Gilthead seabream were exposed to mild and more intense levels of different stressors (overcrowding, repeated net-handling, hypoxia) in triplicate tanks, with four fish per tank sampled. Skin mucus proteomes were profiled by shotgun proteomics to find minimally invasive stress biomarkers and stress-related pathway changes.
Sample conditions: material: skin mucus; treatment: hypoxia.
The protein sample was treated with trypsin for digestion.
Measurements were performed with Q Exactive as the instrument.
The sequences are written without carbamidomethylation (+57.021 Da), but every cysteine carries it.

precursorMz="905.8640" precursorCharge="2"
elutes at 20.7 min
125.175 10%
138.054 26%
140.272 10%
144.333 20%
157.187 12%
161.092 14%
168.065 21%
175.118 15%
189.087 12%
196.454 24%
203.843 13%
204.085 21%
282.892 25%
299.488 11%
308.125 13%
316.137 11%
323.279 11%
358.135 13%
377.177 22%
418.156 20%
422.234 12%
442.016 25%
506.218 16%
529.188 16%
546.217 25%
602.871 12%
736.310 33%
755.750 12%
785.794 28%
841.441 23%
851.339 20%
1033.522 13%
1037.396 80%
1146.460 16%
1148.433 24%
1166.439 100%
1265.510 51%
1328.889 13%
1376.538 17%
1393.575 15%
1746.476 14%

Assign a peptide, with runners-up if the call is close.
TSDNQVEGEDTEESRD
Confidence: 0.99

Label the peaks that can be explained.
| m/z | ion |
|---|---|
| 161.092 | a2 |
| 189.087 | b2 |
| 358.135 | internal DNQ |
| 377.177 | y3 |
| 418.156 | b4 |
| 506.218 | y4 |
| 529.188 | b5-NH3 |
| 546.217 | b5 |
| 736.310 | y6 |
| 851.339 | y7 |
| 1037.396 | y9 |
| 1148.433 | y10-H2O |
| 1166.439 | y10 |
| 1265.510 | y11 |
| 1376.538 | y12-NH3 |
| 1393.575 | y12 |

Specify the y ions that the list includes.
y3, y4, y6, y7, y9, y10, y11 and y12.

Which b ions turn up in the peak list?
b2, b4 and b5.

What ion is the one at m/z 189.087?
At m/z 189.087: b2, corresponding to the first 2 residues (TS), charge 1+.

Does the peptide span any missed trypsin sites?
Missed after R15; count 1.